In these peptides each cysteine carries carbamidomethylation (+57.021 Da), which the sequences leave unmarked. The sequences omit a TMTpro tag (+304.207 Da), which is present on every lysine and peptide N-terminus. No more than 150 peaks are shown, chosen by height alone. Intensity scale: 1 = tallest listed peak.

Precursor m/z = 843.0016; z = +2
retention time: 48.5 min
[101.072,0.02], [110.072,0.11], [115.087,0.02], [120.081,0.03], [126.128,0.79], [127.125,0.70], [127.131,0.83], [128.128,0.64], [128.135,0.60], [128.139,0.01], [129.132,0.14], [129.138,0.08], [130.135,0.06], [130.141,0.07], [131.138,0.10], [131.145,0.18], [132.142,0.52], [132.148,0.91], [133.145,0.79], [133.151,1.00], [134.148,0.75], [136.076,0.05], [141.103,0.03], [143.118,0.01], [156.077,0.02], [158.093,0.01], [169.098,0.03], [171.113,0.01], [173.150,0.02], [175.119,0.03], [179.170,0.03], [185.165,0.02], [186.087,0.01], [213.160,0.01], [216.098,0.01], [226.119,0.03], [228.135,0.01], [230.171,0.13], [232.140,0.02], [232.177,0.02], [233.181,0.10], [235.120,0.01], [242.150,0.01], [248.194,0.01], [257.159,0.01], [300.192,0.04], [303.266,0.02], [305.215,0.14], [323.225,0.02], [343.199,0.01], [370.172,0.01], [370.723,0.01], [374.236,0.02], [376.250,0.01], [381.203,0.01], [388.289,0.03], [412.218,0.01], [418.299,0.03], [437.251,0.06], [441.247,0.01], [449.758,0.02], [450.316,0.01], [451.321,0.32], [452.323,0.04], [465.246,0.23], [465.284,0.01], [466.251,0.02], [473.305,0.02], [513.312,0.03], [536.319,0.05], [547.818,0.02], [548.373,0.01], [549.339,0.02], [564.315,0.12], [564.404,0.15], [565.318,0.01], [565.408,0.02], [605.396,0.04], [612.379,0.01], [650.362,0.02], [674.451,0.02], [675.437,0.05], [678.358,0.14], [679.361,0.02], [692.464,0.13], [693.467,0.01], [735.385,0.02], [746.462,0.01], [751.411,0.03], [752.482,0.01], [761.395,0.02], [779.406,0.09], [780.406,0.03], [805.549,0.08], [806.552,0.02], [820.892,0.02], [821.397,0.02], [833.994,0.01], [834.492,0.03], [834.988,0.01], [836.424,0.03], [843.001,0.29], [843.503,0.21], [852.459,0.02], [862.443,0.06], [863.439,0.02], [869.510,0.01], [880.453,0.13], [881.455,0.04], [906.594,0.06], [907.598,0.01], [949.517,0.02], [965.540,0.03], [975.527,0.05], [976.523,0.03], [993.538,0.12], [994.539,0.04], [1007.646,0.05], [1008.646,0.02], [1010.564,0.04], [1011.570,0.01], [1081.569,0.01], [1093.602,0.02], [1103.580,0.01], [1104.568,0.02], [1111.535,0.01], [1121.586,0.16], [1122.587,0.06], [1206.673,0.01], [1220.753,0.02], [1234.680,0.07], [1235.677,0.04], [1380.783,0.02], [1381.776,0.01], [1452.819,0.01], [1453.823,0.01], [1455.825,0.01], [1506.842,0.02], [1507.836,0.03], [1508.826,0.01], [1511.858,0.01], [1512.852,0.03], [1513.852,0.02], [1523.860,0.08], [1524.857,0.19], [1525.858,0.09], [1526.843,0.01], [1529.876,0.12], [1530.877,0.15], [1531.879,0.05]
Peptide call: CVNTTLQIK, very strong
Modified residues: only the fixed ones | Elemental formula: C61[13C]14H131N15[15N]4O21S | Monoisotopic mass: 1683.9839 Da | Precursor error: +2.8 ppm | Share of listed intensity explained: 83% | From protein: Adenylyl cyclase-associated protein 1 (CAP1, Q01518) | Protein's organism: Homo sapiens | Measured neutral mass: 1683.989 Da
Marked peaks: 101.072: immonium Q, 126.128: reporter, 127.125: reporter, 127.131: reporter, 128.128: reporter, 128.135: reporter, 128.139: reporter, 129.132: reporter, 129.138: reporter, 130.135: reporter, 130.141: reporter, 131.138: reporter, 131.145: reporter, 132.142: reporter, 132.148: reporter, 133.145: reporter, 133.151: reporter, 134.148: reporter, 216.098: int(NT), 242.150: int(LQ), 305.215: tag ion, 343.199: int(TLQ), 437.251: a1, 451.321: y1, 452.323: y1 isotope, 465.246: b1, 466.251: b1 isotope, 536.319: a2, 564.315: b2, 564.404: y2, 565.318: b2 isotope, 565.408: y2 isotope, 650.362: a3, 674.451: y3-H2O, 675.437: y3-NH3, 678.358: b3, 679.361: b3 isotope, 692.464: y3, 693.467: y3 isotope, 751.411: a4, 761.395: b4-H2O, 779.406: b4, 780.406: b4 isotope, 805.549: y4, 806.552: y4 isotope, 833.994: parent-H2O²⁺, 834.492: parent-NH3²⁺, 834.988: parent-NH3²⁺ isotope, 843.001: parent²⁺, 843.503: parent²⁺ isotope, 852.459: a5, 862.443: b5-H2O, 863.439: b5-H2O isotope, 880.453: b5, 881.455: b5 isotope, 906.594: y5, 907.598: y5 isotope, 965.540: a6, 975.527: b6-H2O, 976.523: b6-H2O isotope, 993.538: b6, 994.539: b6 isotope, 1007.646: y6, 1008.646: y6 isotope, 1093.602: a7, 1103.580: b7-H2O, 1104.568: b7-NH3, 1121.586: b7, 1122.587: b7 isotope, 1220.753: y8, 1234.680: b8, 1235.677: b8 isotope

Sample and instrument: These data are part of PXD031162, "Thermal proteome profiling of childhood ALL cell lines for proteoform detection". organism=Homo sapiens. enzyme=trypsin. Spectra were acquired by HCD fragmentation; the instrument was Q Exactive HF.